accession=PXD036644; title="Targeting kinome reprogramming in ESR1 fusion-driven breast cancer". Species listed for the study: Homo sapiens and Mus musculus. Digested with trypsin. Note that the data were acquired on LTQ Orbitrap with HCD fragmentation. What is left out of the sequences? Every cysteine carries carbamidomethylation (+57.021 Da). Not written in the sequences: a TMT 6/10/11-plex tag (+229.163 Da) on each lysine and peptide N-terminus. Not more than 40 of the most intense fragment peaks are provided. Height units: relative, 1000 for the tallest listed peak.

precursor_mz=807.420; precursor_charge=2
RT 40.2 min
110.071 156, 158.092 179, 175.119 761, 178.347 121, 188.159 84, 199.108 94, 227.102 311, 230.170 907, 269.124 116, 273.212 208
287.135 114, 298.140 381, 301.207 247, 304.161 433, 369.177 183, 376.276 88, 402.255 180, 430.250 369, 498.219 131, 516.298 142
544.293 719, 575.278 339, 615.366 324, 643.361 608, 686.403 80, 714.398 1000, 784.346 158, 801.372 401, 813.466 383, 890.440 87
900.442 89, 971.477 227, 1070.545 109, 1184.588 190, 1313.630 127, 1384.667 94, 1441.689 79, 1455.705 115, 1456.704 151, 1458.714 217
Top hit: AENVAVPEAAEER
Confidence: 0.99
Alternatives: n/a
PTMs: only the fixed ones | Chemical formula: C65[13C]4H113N18[15N]O25 | Cleavages seen: 9 of 12 | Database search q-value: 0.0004 | Residues the ladder does not order: P7-E8, A9-E11
Ions assigned:
714.398  b5+
230.170  whole tag
175.119  y1+
544.293  b3+
643.361  b4+
304.161  y2+
801.372  y7+
813.466  b6+
298.140  int PEA
430.250  b2+
575.278  y5+
615.366  a4+
227.102  int PE
301.207  b1+
971.477  y9+
273.212  a1+
1184.588  y11+
369.177  int PEAA
402.255  a2+
158.092  y1-NH3+
784.346  y7-NH3+
516.298  a3+
498.219  int PEAAE
1313.630  y12+
287.135  y2-NH3+
1070.545  y10+
199.108  int PE-CO
900.442  y8+
686.403  a5+